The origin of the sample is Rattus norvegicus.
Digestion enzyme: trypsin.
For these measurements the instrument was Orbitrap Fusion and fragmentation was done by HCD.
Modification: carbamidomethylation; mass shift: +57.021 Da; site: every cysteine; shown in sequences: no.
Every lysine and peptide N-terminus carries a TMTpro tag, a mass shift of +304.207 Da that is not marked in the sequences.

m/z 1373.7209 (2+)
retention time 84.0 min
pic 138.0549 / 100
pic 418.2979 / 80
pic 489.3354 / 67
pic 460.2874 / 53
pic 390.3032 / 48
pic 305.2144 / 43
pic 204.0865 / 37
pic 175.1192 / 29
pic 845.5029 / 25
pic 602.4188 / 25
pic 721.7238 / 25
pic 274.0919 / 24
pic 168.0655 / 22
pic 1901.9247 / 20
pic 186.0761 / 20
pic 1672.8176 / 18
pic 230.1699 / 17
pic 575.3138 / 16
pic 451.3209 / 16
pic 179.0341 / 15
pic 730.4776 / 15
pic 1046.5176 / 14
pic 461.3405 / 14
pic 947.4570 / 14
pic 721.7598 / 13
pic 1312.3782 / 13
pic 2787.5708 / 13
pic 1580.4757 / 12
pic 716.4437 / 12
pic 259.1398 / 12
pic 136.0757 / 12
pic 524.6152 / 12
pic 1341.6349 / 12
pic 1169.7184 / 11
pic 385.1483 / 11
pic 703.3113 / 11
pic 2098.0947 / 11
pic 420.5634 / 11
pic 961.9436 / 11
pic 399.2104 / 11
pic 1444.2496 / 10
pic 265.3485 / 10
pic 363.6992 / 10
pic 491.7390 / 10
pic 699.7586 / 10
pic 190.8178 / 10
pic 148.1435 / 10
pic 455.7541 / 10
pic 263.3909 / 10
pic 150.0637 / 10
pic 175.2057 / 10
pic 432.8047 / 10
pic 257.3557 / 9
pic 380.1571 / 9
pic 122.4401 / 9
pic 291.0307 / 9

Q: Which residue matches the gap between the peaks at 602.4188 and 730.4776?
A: The spacing comes out at 128.0588. That corresponds to glutamine (Q), residue mass 128.0586.

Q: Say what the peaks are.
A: 175.1192: y1, 259.1398: y2-NH3, 305.2144: whole tag, 390.3032: a1, 418.2979: b1, 460.2874: y4, 461.3405: a2, 489.3354: b2, 575.3138: y5, 602.4188: b3, 730.4776: b4, 845.5029: b5, 947.4570: y8, 1046.5176: y9, 1672.8176: y15, 1901.9247: y18

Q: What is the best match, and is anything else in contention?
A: LALQDAASGLQEQAVGWEDLATR
Assignment confidence: very strong, 99%